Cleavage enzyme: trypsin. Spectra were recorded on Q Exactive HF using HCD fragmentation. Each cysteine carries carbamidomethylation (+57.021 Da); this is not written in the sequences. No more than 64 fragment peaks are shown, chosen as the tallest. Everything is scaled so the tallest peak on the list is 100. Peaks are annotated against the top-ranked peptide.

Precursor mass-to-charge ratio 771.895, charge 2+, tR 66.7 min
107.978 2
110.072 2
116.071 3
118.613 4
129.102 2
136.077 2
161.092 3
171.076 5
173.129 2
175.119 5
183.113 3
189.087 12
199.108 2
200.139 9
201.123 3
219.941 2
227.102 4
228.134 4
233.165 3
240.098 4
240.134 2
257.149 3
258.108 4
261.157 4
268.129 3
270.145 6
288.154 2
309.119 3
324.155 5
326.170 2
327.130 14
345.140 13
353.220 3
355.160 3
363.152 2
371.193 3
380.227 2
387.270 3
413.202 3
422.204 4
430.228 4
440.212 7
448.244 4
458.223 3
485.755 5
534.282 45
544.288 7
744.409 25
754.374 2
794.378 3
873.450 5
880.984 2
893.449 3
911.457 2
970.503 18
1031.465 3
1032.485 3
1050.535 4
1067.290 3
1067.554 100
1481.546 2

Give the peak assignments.
175.12 (y(1)); 387.27 (y(3)); 744.41 (y(6)); 873.45 (y(7)); 970.50 (y(8)); 485.76 (y(8)(2+)); 1067.55 (y(9)); 534.28 (y(9)(2+)); 189.09 (b(2)); 363.15 (b(4)); 1050.54 (y(9)-17); 171.08 (b(2)-18); 258.11 (b(3)-18); 345.14 (b(4)-18); 458.22 (b(5)-18); 161.09 (a(2)); 173.13 (internal SL-28); 183.11 (internal SL-18); 199.11 (internal PE-28); 201.12 (internal SL); 227.10 (internal PE); 270.15 (internal SSL-18); 288.15 (internal SSL); 324.16 (internal PPE)

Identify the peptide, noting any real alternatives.
STSSLPPEPMEIVR [high, 99%]

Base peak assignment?
m/z 1067.554 corresponds to y(9), i.e. the last 9 residues (PPEPMEIVR), charge 1+.

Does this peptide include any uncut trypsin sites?
There are none.

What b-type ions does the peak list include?
b2 and b4.

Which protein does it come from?
Potassium voltage-gated channel subfamily B member 1 (Kcnb1, Q03717, Mus musculus), residues 12 to 25 (other genes whose proteins hold it: 1).